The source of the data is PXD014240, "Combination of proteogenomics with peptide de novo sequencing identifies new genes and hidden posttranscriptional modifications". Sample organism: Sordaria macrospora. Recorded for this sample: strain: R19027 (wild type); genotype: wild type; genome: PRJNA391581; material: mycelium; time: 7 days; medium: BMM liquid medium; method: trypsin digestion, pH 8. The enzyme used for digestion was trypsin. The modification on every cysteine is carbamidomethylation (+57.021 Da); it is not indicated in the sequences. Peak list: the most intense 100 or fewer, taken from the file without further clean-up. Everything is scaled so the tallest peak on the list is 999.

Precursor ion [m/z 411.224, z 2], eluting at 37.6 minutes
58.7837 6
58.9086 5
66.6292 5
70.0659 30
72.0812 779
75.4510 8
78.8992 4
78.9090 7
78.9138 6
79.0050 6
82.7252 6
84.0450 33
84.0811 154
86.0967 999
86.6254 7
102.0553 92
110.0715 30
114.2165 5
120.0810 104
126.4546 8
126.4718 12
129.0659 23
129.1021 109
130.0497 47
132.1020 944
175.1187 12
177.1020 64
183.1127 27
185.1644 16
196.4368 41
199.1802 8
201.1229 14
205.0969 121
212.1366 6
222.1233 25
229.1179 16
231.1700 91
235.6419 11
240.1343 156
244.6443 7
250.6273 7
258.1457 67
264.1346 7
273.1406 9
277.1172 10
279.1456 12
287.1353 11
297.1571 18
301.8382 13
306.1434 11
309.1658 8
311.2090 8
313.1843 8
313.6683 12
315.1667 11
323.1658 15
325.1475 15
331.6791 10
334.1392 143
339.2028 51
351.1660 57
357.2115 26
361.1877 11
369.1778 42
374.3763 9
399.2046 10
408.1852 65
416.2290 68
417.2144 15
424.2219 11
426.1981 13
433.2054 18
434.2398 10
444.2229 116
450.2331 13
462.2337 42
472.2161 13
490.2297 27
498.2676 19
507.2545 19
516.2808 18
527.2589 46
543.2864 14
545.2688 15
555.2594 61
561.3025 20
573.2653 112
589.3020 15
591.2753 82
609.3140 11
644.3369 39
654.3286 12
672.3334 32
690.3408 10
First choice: EKGFEVL
Confidence: 0.95
Theoretical neutral mass: 820.4331 Da
Share of listed intensity explained: 76%
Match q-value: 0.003
Species: Sordaria macrospora
Measured neutral mass: 820.433 Da
Peptide ends: one end was not made by the enzyme
Order taken from the database: E1-K2
Marked peaks: 132.1020 -> y1+; 231.1700 -> y2+; 258.1457 -> b2+; 315.1667 -> b3+; 462.2337 -> b4+; 591.2753 -> b5+; 690.3408 -> b6+; 240.1343 -> b2-H2O+; 297.1571 -> b3-H2O+; 444.2229 -> b4-H2O+; 573.2653 -> b5-H2O+; 287.1353 -> b5-H2O++; 672.3334 -> b6-H2O+; 102.0553 -> a1+; 434.2398 -> a4+; 177.1020 -> GF-CO internal; 201.1229 -> EV-CO internal; 205.0969 -> GF internal; 229.1179 -> EV internal; 277.1172 -> FE internal; 334.1392 -> GFE internal; 433.2054 -> GFEV internal; 72.0812 -> imm. V; 84.0450 -> imm. E-H2O; 84.0811 -> imm. K-NH3; 86.0967 -> imm. L/I; 120.0810 -> imm. F